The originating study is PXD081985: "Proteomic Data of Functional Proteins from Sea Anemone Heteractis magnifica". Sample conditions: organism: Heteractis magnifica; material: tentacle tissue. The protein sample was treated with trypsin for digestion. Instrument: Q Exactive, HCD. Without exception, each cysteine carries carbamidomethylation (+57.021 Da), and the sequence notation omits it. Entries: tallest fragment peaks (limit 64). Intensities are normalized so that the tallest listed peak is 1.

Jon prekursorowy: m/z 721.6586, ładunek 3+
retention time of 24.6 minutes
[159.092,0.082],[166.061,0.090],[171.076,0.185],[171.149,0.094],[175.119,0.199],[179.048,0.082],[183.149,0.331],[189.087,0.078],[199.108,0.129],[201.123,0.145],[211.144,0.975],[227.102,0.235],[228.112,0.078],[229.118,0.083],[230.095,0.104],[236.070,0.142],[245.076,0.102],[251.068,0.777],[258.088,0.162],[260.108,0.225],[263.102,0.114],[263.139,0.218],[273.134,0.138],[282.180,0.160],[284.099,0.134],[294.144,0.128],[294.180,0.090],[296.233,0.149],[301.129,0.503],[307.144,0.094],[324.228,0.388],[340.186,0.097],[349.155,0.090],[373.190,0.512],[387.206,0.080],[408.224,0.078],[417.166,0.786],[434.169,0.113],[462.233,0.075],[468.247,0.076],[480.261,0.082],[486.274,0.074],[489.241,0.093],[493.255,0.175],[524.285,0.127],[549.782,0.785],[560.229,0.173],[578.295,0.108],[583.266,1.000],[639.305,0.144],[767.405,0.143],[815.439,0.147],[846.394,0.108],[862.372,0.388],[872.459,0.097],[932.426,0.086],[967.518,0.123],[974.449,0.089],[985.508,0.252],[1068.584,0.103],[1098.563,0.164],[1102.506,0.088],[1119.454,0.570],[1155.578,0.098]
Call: YHSSTSGDEMTSLKDYVSR
Assignment confidence: 90%
Mods: none; Matched intensity: 11%; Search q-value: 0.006; Measured neutral mass: 2161.954 Da; Stretches of unproven order: Y1-H2, S3-M10, S12-L13, Y16-S18
Annotation: b2 301.129 | y1 175.119 | y5 639.305 | y6 767.405 | a2 273.134 | y4 524.285 | y8 967.518 | y9 1068.584